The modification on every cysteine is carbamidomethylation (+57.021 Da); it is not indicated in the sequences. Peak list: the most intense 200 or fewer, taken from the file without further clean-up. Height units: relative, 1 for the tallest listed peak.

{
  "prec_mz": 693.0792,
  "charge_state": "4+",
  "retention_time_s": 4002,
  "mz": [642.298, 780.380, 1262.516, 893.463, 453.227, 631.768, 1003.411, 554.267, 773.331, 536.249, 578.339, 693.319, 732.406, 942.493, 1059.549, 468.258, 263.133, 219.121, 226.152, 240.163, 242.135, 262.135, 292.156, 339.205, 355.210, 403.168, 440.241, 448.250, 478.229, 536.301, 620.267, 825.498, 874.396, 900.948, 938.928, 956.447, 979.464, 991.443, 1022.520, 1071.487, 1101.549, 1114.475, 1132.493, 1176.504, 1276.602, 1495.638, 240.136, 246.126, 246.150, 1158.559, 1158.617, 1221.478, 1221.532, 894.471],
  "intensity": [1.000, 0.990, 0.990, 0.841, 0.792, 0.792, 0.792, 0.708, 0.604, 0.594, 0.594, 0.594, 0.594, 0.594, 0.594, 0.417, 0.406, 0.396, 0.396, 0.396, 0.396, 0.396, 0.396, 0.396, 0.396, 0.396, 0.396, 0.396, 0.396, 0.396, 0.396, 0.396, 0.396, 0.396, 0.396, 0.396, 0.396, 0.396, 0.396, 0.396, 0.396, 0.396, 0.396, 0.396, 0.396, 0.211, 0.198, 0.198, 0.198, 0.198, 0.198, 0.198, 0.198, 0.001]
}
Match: MAHLTPELPAVAEFSTAETMGHSADR
Posterior probability: 0.90
PTMs: none
Elemental formula: C118H185N33O40S2
Calculated mass: 2768.2898 Da
Precursor mass error: -0.8 ppm
Matched intensity: 31%
Bond coverage: 9 of 25
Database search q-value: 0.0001
Observed mass: 2768.288 Da
Order taken from the database: M1-L4, P6-E7, P9-F14, S15-A17, G21-R26
Annotated peaks: 339.205 -> PAVA internal; 453.227 -> b4+; 554.267 -> b5+; 631.768 -> y12++; 642.298 -> y6+; 773.331 -> y7+; 780.380 -> b7+; 874.396 -> y8+; 893.463 -> b8+; 894.471 -> b8+ isotope; 938.928 -> y18++; 1003.411 -> y9+

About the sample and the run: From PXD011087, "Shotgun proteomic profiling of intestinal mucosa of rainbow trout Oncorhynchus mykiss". Species of origin: Oncorhynchus mykiss. Sample details: material: posterior intestinal mucosa; treatment: Yersinia ruckeri biotype 1 (CSF007-82) bath exposure; time: 3 days post exposure; extract: FASP tryptic digest. Proteolytic enzyme: trypsin. Source instrument: TripleTOF 5600.